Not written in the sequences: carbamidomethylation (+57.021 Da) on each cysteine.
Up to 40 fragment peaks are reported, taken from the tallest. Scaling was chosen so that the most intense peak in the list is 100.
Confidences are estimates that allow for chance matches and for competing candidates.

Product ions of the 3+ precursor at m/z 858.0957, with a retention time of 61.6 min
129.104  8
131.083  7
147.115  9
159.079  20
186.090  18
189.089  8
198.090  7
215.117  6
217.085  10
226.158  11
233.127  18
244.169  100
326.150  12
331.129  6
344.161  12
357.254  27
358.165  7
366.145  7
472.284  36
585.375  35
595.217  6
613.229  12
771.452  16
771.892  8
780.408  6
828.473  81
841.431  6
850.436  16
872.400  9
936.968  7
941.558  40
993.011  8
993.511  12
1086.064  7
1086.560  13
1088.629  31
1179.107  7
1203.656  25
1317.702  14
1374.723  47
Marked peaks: 147.115: y1, 993.011: y17++, 1086.064: y19++, 217.085: b2, 331.129: b3, 129.104: y1-H2O, 189.089: a2, 993.511: y17++ 13C, 1086.560: y19++ 13C
Potential peptides:
* SENASVLTETDRELFSAFLEEGK (prob. 0.60)
* none of these (prob. 0.40)
Measured neutral mass: 2571.265 Da

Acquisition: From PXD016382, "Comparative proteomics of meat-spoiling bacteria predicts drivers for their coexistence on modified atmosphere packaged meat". The sample: material: bacterial cells; medium: meat simulation medium; time: exponential growth phase. Digestion was done with trypsin. Peptides were fragmented with HCD and the spectra were recorded on Q Exactive HF-X.